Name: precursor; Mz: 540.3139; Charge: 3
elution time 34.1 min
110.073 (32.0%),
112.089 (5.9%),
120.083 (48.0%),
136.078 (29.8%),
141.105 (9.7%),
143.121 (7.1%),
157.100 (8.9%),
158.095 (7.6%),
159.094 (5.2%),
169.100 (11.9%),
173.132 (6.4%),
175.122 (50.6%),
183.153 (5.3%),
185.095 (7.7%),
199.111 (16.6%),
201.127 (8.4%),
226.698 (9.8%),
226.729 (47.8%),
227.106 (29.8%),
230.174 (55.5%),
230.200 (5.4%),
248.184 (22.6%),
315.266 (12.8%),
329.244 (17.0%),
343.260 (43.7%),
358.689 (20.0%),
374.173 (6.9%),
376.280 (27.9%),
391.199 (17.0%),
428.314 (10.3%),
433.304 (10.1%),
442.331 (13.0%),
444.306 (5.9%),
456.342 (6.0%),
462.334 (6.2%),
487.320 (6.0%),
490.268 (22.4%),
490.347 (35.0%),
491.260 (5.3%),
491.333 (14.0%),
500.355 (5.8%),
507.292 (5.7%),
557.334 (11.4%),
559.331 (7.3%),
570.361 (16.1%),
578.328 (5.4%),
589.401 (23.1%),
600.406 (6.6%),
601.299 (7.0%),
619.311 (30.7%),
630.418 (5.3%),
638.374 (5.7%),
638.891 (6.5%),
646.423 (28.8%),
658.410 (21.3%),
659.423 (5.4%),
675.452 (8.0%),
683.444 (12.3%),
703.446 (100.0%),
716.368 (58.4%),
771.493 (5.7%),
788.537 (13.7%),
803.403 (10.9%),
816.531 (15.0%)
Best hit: (tmt)-IFVGGLSPEVTDR (prob. 99%)
Modified residues: a TMT 6/10/11-plex tag on the N-terminus
Precursor mass error: +16.6 ppm
Share of listed intensity explained: 59%
Cleavages seen: 10 of 12
Neutral mass: 1617.920 Da
Order not shown by the fragments: F2-V3, T11-D12
Marked peaks: 112.089 is imm R-NH3, 120.083 is imm F, 157.100 is int VG, 158.095 is y1-NH3, 173.132 is int LS-CO, 175.122 is y1, 185.095 is int SP, 199.111 is int PE-CO, 201.127 is int LS, 227.106 is int PE, 230.174 is intact tag, 315.266 is a1, 343.260 is b1, 358.689 is y6^2, 374.173 is y3-NH3, 391.199 is y3, 462.334 is a2, 490.268 is y4, 589.401 is b3, 601.299 is y5-H2O, 619.311 is y5, 646.423 is b4, 675.452 is a5, 703.446 is b5, 716.368 is y6, 788.537 is a6, 803.403 is y7, 816.531 is b6

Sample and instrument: Species sampled: Arabidopsis thaliana. Sample details: material: whole seedlings. Protease used: trypsin. Fragmentation: HCD; instrument: Q Exactive.